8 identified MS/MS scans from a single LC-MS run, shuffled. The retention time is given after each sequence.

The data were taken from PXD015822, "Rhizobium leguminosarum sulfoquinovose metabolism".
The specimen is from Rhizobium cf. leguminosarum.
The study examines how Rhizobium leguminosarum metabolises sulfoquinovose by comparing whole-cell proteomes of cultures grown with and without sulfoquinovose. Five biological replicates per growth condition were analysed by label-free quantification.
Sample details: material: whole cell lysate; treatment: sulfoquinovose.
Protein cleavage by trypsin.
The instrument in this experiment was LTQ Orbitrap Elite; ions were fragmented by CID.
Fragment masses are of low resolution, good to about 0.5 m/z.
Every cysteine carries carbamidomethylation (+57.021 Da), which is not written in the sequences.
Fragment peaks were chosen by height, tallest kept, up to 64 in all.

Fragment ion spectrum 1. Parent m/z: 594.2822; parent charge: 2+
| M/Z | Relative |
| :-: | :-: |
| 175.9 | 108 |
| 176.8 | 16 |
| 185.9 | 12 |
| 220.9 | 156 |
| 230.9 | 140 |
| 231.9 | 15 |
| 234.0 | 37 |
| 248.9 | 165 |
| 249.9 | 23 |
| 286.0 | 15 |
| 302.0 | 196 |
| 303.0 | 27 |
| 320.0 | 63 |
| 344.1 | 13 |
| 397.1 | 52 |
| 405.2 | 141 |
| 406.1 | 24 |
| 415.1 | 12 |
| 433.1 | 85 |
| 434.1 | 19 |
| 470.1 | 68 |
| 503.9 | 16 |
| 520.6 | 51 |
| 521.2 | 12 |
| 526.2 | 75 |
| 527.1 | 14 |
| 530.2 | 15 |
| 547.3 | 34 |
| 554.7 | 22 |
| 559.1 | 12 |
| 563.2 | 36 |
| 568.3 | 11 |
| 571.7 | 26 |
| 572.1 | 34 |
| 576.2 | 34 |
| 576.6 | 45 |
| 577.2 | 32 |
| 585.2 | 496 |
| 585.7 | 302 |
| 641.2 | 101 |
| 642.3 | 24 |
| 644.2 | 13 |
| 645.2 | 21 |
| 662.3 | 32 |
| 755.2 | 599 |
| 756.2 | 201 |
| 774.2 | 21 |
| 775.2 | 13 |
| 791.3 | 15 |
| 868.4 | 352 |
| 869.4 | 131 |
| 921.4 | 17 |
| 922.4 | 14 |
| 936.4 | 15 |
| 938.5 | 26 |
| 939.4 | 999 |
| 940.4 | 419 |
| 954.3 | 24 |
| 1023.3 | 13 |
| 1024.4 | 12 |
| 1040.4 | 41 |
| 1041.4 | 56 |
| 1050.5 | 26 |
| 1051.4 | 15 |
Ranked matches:
#1 FTAINDEYSK (prob. 0.99)
What each peak is: a2 (220.9), b2-H2O (230.9), y2 (234.0), b2 (248.9), b3-H2O (302.0), b3 (320.0), y3 (397.1), a4 (405.2), b4 (433.1), b4 M+1 (434.1), y8^2+ (470.1), y9^2+ (520.6), y4 (526.2), y4 M+1 (527.1), b5 (547.3), precursor-H2O^2+ (585.2), y5 (641.2), y5 M+1 (642.3), b6-NH3 (645.2), b6 (662.3), y6 (755.2), y6 M+1 (756.2), b7-NH3 (774.2), b7-NH3 M+1 (775.2), y7 (868.4), y7 M+1 (869.4), y8 (939.4), y8 M+1 (940.4), b8 (954.3), y9 (1040.4), b9 (1041.4)
Recorded at 32.2 min

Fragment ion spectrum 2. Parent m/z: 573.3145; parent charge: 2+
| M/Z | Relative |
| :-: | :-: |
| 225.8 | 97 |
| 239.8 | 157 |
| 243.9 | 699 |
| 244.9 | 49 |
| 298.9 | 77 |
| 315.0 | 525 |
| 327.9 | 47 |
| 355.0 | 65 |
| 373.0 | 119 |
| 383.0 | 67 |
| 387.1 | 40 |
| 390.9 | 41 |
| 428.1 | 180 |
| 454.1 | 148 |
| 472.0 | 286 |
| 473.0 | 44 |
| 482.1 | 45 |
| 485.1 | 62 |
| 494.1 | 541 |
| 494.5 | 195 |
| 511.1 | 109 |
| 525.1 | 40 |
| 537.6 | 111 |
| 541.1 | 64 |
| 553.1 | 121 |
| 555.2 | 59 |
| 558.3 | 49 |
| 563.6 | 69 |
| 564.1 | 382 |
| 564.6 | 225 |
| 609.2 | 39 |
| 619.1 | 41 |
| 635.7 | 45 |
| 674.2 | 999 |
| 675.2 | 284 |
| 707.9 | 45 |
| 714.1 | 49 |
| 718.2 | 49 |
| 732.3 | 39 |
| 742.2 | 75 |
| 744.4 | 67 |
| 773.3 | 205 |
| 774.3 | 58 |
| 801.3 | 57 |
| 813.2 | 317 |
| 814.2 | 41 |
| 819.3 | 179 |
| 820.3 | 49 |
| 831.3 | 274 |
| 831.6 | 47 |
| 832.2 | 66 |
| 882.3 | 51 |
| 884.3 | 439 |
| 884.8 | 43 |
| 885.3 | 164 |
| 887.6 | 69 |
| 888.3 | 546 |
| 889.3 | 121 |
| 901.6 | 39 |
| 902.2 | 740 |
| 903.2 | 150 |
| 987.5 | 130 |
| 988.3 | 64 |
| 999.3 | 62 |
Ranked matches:
#1 ASVDVVM[Oxidation]IAPK (prob. 0.99)
What each peak is: b3-H2O (239.8), y2 (243.9), y3 (315.0), b4-H2O (355.0), b4 (373.0), y7^2+ (387.1), y4 (428.1), b5-H2O (454.1), b5 (472.0), b5 M+1 (473.0), y9^2+ (494.1), y10^2+ (537.6), b6-H2O (553.1), precursor-H2O^2+ (564.1), y6 (674.2), y6 M+1 (675.2), b7 (718.2), y7 (773.3), y7 M+1 (774.3), b8-H2O (813.2), b8-H2O M+1 (814.2), b8 (831.3), b9-H2O (884.3), y8 (888.3), y8 M+1 (889.3), b9 (902.2), b9 M+1 (903.2), y9 (987.5), b10 (999.3)
Recorded at 55.5 min

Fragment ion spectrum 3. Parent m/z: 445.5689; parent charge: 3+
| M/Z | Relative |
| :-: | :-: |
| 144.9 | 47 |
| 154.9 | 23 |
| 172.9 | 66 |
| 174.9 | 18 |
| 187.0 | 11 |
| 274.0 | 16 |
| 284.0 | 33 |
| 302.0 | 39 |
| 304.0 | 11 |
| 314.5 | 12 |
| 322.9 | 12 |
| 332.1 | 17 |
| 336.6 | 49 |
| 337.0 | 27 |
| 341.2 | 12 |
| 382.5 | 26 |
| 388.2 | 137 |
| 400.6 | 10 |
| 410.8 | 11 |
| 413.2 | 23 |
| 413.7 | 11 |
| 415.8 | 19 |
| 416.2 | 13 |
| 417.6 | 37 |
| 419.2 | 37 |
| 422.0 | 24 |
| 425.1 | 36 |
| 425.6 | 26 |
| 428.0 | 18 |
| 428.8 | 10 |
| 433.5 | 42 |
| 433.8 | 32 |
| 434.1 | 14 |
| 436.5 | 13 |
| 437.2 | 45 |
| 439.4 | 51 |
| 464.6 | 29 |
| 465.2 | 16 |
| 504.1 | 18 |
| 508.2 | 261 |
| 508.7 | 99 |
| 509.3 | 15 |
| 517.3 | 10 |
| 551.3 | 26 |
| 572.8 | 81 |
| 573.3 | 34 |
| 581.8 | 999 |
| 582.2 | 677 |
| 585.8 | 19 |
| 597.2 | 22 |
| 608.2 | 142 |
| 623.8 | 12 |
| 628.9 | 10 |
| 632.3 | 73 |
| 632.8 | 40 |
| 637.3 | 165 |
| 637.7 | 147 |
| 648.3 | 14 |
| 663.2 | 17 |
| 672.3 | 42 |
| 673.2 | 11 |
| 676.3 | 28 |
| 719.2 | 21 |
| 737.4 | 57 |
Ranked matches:
#1 ATFSQKPAEVEK (prob. 0.99)
What each peak is: y6^2+ (336.6), y10^3+ (388.2), y9^2+ (508.2), y10-H2O^2+ (572.8), y10^2+ (581.8), y11^2+ (632.3), y6 (672.3), y6 M+1 (673.2)
Recorded at 20.7 min

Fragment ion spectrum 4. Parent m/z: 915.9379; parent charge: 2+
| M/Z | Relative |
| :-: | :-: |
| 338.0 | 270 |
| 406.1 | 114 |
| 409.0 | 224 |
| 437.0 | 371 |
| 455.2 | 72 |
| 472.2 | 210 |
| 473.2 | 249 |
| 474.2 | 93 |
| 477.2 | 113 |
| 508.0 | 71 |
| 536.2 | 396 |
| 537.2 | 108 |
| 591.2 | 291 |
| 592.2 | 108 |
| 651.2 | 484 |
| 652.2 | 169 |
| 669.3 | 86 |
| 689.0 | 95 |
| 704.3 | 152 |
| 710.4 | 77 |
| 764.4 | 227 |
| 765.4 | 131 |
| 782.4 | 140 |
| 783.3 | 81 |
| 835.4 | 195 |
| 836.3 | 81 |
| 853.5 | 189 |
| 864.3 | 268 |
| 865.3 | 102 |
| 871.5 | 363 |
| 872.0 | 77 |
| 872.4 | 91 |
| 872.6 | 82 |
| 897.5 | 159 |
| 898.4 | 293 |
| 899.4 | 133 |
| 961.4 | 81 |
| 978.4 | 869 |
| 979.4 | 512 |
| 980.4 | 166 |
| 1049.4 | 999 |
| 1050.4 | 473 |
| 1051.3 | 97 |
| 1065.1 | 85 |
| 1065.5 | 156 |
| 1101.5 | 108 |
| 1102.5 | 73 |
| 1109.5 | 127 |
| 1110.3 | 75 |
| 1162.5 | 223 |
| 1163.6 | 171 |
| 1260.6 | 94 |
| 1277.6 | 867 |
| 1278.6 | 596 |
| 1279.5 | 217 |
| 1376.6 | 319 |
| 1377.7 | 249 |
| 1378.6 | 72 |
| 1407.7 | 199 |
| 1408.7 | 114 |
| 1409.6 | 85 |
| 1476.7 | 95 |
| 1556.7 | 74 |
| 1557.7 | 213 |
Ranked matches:
#1 EPEVVDLANCLNAMGAK (prob. 0.99)
What each peak is: y4 (406.1), b4-H2O (437.0), b4 (455.2), y5 (477.2), b5-H2O (536.2), b5-H2O M+1 (537.2), y6 (591.2), y6 M+1 (592.2), b6-H2O (651.2), b6-H2O M+1 (652.2), b6 (669.3), y13^2+ (689.0), y7 (704.3), b7-H2O (764.4), b7-H2O M+1 (765.4), b7 (782.4), b7 M+1 (783.3), b8-H2O (835.4), b8-H2O M+1 (836.3), b8 (853.5), y8 (864.3), y8 M+1 (865.3), y9-NH3 (961.4), y9 (978.4), y9 M+1 (979.4), y10 (1049.4), y10 M+1 (1050.4), b10-H2O (1109.5), b10-H2O M+1 (1110.3), y11 (1162.5), y11 M+1 (1163.6), y12-NH3 (1260.6), y12 (1277.6), y12 M+1 (1278.6), y13 (1376.6), y13 M+1 (1377.7), b13-H2O (1407.7), b13-H2O M+1 (1408.7), b14 (1556.7)
Recorded at 87.2 min

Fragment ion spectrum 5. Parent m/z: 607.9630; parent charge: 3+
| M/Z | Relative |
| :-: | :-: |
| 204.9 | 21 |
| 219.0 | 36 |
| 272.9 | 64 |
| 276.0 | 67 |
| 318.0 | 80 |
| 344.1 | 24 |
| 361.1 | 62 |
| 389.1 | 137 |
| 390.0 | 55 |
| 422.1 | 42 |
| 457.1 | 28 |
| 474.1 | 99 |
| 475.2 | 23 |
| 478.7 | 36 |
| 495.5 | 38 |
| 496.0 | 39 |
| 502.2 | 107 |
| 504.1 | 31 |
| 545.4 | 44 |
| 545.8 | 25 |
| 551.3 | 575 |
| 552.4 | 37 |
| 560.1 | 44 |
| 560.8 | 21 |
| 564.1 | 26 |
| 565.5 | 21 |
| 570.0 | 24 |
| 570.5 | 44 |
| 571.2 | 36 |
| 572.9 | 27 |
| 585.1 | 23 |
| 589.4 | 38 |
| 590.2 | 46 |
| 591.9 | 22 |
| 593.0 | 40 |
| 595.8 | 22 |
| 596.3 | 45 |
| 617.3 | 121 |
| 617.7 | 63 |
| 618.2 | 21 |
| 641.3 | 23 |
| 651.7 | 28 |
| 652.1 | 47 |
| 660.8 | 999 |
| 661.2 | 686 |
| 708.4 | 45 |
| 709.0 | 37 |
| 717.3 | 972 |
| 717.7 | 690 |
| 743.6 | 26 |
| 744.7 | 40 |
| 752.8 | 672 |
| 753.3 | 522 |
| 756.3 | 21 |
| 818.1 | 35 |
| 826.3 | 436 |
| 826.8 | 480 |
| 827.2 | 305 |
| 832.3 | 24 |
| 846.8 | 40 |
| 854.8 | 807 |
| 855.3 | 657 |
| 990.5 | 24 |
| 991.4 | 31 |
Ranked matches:
#1 IGFALSNEFSDHVTER (prob. 0.99)
What each peak is: b3 (318.0), b4 (389.1), a5 (474.1), b5 (502.2), y4 (504.1), y14^3+ or y9-H2O^2+ (551.3), y9^2+ (560.1), b6-H2O (571.2), b6 (589.4), y10^2+ (617.3), y5 (641.3), y11^2+ (660.8), y12^2+ (717.3), y13^2+ (752.8), y6 (756.3), y14^2+ (826.8), b8 (832.3), y15^2+ (854.8), y8 (990.5)
Recorded at 64.0 min

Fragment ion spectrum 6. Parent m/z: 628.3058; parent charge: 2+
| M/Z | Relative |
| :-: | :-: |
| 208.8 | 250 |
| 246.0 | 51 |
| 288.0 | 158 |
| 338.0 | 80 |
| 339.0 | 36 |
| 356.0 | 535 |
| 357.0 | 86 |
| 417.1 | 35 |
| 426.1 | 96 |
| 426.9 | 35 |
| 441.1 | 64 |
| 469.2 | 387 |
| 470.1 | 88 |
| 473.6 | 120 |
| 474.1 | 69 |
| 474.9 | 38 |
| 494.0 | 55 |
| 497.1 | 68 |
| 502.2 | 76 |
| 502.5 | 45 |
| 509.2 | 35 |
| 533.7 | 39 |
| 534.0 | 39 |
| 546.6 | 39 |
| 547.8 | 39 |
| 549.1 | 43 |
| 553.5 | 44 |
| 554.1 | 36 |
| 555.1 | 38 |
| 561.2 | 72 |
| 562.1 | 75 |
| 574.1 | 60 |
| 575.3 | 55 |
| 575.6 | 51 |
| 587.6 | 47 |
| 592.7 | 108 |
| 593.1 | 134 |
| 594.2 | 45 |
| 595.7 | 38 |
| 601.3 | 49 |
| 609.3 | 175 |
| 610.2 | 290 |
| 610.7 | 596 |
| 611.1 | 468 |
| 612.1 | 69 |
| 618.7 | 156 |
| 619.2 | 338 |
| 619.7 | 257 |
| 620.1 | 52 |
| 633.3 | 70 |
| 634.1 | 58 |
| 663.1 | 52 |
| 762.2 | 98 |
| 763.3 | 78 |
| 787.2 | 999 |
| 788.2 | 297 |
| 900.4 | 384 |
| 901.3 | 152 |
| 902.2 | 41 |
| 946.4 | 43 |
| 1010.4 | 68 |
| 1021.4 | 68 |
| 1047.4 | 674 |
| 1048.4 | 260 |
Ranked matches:
#1 AHFLPEEGEAR (prob. 0.99)
What each peak is: b2 (208.8), y2 (246.0), b3-H2O (338.0), b3 (356.0), b3 M+1 (357.0), b4 (469.2), b4 M+1 (470.1), y5 (561.2), y10^2+ (593.1), precursor-H2O^2+ (619.2), y7 (787.2), y7 M+1 (788.2), y8 (900.4), y8 M+1 (901.3), b9 (1010.4), y9 (1047.4), y9 M+1 (1048.4)
Recorded at 29.0 min

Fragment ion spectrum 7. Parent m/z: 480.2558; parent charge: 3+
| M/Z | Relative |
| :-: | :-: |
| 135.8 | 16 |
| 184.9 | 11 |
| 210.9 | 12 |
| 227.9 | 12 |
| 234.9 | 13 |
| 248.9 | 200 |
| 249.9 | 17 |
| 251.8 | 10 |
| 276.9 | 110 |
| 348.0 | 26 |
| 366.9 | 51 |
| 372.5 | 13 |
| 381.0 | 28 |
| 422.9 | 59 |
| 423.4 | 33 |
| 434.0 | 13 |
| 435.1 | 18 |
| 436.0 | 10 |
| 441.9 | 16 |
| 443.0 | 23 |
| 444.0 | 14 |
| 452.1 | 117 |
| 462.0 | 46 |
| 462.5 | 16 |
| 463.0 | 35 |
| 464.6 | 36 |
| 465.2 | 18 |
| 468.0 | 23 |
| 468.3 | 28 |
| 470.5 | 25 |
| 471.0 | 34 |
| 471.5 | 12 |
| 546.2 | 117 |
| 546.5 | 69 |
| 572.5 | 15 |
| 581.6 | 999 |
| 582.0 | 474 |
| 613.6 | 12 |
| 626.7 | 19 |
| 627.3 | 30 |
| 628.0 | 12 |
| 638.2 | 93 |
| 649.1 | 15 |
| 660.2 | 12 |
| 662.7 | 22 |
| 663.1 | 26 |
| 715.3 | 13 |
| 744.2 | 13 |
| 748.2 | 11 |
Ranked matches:
#1 YLAYALSTIMHR (prob. 0.99)
What each peak is: y6^3+ or a2 (248.9), b2 (276.9), y3 (443.0), y8^2+ (464.6), y9^2+ (546.2), y10^2+ (581.6), y11^2+ (638.2)
Recorded at 69.7 min

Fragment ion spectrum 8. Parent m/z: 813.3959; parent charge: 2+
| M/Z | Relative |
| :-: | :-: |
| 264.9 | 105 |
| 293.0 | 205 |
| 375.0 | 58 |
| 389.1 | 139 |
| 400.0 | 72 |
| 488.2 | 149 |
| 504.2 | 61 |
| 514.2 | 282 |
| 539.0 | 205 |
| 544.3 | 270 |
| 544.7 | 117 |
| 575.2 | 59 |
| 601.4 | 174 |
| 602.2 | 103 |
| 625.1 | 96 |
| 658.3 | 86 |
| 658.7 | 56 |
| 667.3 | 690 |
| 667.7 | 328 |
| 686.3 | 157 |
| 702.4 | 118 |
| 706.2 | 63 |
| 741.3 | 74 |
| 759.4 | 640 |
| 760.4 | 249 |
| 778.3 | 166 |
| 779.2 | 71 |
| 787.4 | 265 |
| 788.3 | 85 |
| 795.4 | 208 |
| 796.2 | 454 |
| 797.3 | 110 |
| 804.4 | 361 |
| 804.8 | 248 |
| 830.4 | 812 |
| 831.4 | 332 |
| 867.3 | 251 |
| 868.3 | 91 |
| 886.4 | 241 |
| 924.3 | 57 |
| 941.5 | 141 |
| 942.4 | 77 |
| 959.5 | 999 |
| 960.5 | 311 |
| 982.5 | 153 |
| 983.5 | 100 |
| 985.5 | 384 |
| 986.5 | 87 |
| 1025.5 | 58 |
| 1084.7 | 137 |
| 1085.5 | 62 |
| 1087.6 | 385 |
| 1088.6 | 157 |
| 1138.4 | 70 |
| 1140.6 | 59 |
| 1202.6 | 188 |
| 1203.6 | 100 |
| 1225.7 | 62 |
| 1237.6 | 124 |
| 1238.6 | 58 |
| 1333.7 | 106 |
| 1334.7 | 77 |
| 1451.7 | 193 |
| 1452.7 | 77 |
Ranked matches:
#1 YEMDKEAGTLVVDR (prob. 0.99)
What each peak is: b2 (293.0), y3 (389.1), y4 (488.2), b4 (539.0), y10^2+ (544.3), y5 (601.4), b5 (667.3), y12^2+ (667.7), y6 (702.4), y7-H2O (741.3), y7 (759.4), y7 M+1 (760.4), b6-H2O (778.3), b6 (796.2), b6 M+1 (797.3), precursor-H2O^2+ (804.4), y8 (830.4), y8 M+1 (831.4), b7 (867.3), b7 M+1 (868.3), b8 (924.3), y9-H2O (941.5), y9 (959.5), y9 M+1 (960.5), b9 (1025.5), y10 (1087.6), y10 M+1 (1088.6), b10 (1138.4), y11 (1202.6), y11 M+1 (1203.6), b11 (1237.6), b11 M+1 (1238.6), y12 (1333.7), y12 M+1 (1334.7), b13 (1451.7), b13 M+1 (1452.7)
Recorded at 42.6 min